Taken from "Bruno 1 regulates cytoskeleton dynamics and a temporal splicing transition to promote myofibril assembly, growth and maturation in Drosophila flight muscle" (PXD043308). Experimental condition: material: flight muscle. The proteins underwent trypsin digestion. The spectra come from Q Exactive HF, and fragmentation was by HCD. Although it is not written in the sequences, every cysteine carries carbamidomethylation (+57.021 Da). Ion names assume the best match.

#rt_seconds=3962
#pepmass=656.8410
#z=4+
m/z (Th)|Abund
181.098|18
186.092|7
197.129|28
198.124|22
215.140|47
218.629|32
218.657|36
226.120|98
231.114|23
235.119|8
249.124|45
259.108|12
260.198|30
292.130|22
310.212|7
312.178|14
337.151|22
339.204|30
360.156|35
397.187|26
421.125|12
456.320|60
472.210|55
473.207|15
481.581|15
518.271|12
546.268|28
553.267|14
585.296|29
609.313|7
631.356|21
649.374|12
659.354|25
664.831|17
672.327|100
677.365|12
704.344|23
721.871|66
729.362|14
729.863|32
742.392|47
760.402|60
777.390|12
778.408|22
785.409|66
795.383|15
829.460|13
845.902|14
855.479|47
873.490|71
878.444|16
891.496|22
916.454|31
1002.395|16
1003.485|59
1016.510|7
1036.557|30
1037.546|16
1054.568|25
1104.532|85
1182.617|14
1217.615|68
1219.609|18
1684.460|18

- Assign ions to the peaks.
  - y2, 312.178
- y3, 472.210
- y4, 585.296
- y5, 672.327
- y6, 785.409
- y7, 916.454
- y8, 1003.485
- y9, 1104.532
- y10, 1217.615
- y10^2, 609.313
- y12^2, 721.871
- y12^3, 481.581
- b6, 677.365
- b7, 778.408
- b8, 891.496
- b9, 1054.568
- b10, 1182.617
- y11-NH3^2, 664.831
- y13-NH3^2, 777.390
- b5-H2O, 546.268
- b6-H2O, 659.354
- b7-H2O, 760.402
- b8-H2O, 873.490
- b9-H2O, 1036.557
- a2, 215.140
- internal QP-CO, 198.124
- internal QP, 226.120
- internal PH, 235.119
- internal YQ, 292.130
- internal PQL, 339.204

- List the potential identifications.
  ELSPHLTIYQPQLTSMLSICHR
Confidence: confident, 99%
Other contenders: none

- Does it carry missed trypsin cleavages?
  No site was missed.

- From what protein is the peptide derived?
  RH04289p (SdhC, Q8MYW1), residues 53 to 74.